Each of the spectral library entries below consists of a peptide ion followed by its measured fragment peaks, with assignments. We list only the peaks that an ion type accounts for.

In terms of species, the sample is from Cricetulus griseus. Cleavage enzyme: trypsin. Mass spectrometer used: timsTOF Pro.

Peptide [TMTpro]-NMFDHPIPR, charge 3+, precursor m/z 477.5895
110.072 / 1.000 <H immonium>, 120.080 / 0.648 <F immonium>, 175.121 / 0.289 <y1>, 254.162 / 0.020 <y2-H2O>, 272.173 / 0.079 <y2>, 385.257 / 0.060 <y3>, 391.263 / 0.048 <a1>, 400.161 / 0.019 <FDH internal>, 419.256 / 0.229 <b1>, 466.228 / 0.018 <b5-H2O++>,
482.308 / 0.309 <y4>, 522.303 / 0.084 <a2>, 550.298 / 0.070 <b2>, 812.390 / 0.107 <b4>, 881.457 / 0.018 <y7>, 1012.488 / 0.018 <y8>
ID confidence: confident, 99%